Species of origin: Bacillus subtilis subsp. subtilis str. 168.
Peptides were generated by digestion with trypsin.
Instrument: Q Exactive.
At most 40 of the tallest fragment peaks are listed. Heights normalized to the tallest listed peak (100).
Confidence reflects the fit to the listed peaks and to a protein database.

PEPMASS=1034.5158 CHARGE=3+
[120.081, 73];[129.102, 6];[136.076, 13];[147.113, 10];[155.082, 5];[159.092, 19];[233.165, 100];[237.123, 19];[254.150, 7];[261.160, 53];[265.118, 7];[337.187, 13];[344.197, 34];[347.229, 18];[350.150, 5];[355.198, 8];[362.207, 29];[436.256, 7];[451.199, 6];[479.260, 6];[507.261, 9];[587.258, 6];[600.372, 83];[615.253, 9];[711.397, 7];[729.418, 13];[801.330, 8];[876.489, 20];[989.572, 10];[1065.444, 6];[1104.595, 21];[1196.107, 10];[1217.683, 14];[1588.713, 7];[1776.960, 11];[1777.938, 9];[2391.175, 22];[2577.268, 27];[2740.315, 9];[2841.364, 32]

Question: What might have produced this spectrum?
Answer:
1. FITYWGYQEHPYDALLDLFEPGVTVK, 0.99

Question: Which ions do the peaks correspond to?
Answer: 120.081 F immonium, 129.102 y1-H2O, 136.076 Y immonium, 147.113 y1, 155.082 int PG, 159.092 W immonium, 233.165 a2, 237.123 int TY-CO, 254.150 int PGV, 261.160 b2, 265.118 int TY, 344.197 b3-H2O, 347.229 y3, 350.150 int YW, 355.198 int PGVT, 362.207 b3, 451.199 int TYW, 507.261 b4-H2O, 600.372 y6, 711.397 y7-H2O, 729.418 y7, 876.489 y8, 989.572 y9, 1104.595 y10, 1196.107 y21^2, 1217.683 y11, 1776.960 y16, 2391.175 y21, 2577.268 y22, 2740.315 y23, 2841.364 y24

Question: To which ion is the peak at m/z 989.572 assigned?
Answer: m/z 989.572, ion y9, the last 9 residues (LFEPGVTVK), charge 1+.

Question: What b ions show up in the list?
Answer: b2 and b3.

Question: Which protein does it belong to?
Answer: Carboxypeptidase 1 (ypwA, P50848), residues 143 to 168.